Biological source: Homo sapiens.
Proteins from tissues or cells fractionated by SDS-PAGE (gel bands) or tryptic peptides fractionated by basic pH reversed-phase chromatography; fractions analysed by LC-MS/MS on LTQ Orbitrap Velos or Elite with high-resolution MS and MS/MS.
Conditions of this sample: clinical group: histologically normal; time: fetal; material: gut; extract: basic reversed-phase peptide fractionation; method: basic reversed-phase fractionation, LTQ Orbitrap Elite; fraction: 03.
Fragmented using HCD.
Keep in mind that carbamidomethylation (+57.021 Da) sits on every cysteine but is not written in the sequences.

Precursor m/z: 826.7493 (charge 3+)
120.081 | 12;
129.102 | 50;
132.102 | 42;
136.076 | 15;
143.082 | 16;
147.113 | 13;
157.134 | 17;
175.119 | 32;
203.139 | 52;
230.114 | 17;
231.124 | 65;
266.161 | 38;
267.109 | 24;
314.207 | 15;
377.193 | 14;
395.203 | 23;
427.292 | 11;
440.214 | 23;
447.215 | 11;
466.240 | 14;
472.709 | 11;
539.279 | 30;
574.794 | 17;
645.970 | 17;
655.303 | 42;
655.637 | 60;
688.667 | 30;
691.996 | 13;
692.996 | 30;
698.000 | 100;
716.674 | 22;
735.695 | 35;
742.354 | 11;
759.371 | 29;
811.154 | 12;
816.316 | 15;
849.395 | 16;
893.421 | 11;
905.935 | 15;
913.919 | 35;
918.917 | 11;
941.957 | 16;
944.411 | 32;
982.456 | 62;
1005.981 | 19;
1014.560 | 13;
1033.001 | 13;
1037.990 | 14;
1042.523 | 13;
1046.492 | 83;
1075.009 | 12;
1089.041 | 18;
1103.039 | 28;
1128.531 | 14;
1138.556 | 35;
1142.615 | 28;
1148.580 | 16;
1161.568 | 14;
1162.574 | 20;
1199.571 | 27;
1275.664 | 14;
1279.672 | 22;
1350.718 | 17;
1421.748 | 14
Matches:
1. KHEAFESDLAAHQDRVEQIAAI (confident)
Modified residues: none; Chemical formula: C107H168N32O36; Intensity explained: 35%; Backbone bonds with an ion: 14 of 21; Order taken from the database: K1-H2, F5-E6, S7-D8, D14-Q18
Interpreted peaks: {"y1": 132.102, "y2": 203.139, "y9": 1014.560, "y10": 1142.615, "y11": 1279.672, "y12": 1350.718, "y13": 1421.748, "y19(2+)": 1042.523, "b2": 266.161, "b3": 395.203, "b4": 466.240, "b6": 742.354, "b8": 944.411, "b8(2+)": 472.709, "b10": 1128.531, "b11": 1199.571, "b18(2+)": 1046.492, "b19(2+)": 1103.039, "b20(2+)": 1138.556, "b3-H2O": 377.193, "b18-NH3(2+)": 1037.990, "Imm-F": 120.081}